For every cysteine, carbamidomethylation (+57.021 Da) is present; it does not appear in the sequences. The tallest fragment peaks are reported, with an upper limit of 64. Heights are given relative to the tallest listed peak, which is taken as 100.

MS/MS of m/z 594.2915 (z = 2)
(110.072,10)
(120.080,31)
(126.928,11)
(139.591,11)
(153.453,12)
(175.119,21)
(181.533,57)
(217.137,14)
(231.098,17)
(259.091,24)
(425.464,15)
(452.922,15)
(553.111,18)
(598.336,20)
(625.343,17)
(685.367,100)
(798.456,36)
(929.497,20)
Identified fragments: imm(F) = 120.080 | y1 = 175.119 | a2 = 231.098 | b2 = 259.091 | y4 = 598.336 | y5 = 685.367 | y6 = 798.456 | y7 = 929.497
Suggested sequence: EEMISYFLR
Confidence: 99%
Other contenders: none in contention
Modified residues: none
Formula: C54H82N12O16S
Mass error: -0.7 ppm
Explained intensity: 60%
Cleavages seen: 5 of 8
Organism: Mus musculus
Order not shown by the fragments: Y6-L8

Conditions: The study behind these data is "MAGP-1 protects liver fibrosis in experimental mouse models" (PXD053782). Biological source: Mus musculus. The sample: material: liver extracellular matrix scaffold; genotype: wild type (Mfap2+/+ littermate); treatment: carbon tetrachloride (CCl4) injection; time: 8 weeks of CCl4; extract: decellularized insoluble matrix, in-solution digest. Peptides were produced with trypsin as the protease. Which instrument and fragmentation? LTQ Orbitrap Elite and HCD.